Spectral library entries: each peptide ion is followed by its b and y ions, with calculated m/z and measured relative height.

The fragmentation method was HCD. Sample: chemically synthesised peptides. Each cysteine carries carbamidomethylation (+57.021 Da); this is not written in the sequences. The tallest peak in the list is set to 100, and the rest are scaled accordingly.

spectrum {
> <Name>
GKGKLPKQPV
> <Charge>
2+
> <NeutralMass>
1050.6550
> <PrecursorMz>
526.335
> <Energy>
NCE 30
moz 118.086 i 6 ann y1,
moz 186.124 i 21 ann b2,
moz 215.139 i 100 ann y2,
moz 343.198 i 7 ann y3,
moz 371.240 i 6 ann b4,
moz 405.266 i 4 ann y7++,
moz 419.269 i 11 ann b8++,
moz 433.777 i 5 ann y8++,
moz 467.795 i 8 ann b9++,
moz 484.324 i 15 ann b5,
moz 568.345 i 14 ann y5,
moz 681.429 i 5 ann y6,
moz 837.531 i 46 ann b8,
moz 866.546 i 15 ann y8
}

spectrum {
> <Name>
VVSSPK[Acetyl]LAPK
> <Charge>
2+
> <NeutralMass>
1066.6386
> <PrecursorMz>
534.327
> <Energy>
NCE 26
moz 199.144 i 35 ann b2,
moz 244.166 i 5 ann y2,
moz 286.176 i 4 ann b3,
moz 315.203 i 3 ann y3,
moz 348.226 i 10 ann y6++,
moz 391.742 i 2 ann y7++,
moz 428.287 i 1 ann y4,
moz 435.258 i 5 ann y8++,
moz 484.792 i 2 ann y9++,
moz 695.445 i 20 ann y6,
moz 782.477 i 11 ann y7,
moz 869.509 i 100 ann y8,
moz 968.578 i 5 ann y9
}

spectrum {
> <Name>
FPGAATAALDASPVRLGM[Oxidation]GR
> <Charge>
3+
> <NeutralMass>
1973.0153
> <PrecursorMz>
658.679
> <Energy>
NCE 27
moz 245.128 i 14 ann b2,
moz 302.150 i 9 ann b3,
moz 373.187 i 14 ann b4,
moz 444.224 i 14 ann b5,
moz 494.771 i 2 ann y9++,
moz 530.290 i 43 ann y10++,
moz 545.272 i 3 ann b6,
moz 587.803 i 9 ann y11++,
moz 616.309 i 3 ann b7,
moz 644.346 i 16 ann y12++,
moz 679.864 i 28 ann y13++,
moz 687.346 i 5 ann b8,
moz 715.383 i 36 ann y14++,
moz 765.906 i 59 ann y15++,
moz 769.920 i 9 ann b16++,
moz 801.425 i 55 ann y16++,
moz 836.944 i 17 ann y17++,
moz 865.454 i 100 ann y18++,
moz 913.981 i 14 ann y19++,
moz 915.457 i 10 ann b10
}

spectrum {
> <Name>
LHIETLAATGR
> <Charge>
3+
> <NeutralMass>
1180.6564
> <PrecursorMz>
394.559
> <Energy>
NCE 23
moz 167.098 i 3 ann y3++,
moz 175.119 i 4 ann y1,
moz 202.616 i 7 ann y4++,
moz 232.140 i 15 ann y2,
moz 238.135 i 8 ann y5++,
moz 251.150 i 15 ann b2,
moz 294.677 i 2 ann y6++,
moz 297.666 i 4 ann b5++,
moz 333.188 i 57 ann y3,
moz 345.201 i 4 ann y7++,
moz 354.208 i 2 ann b6++,
moz 364.234 i 9 ann b3,
moz 389.727 i 4 ann b7++,
moz 404.225 i 100 ann y4,
moz 475.262 i 99 ann y5,
moz 493.277 i 11 ann b4,
moz 588.346 i 3 ann y6,
moz 594.325 i 58 ann b5,
moz 689.394 i 20 ann y7,
moz 707.409 i 27 ann b6,
moz 778.446 i 11 ann b7,
moz 849.483 i 2 ann b8
}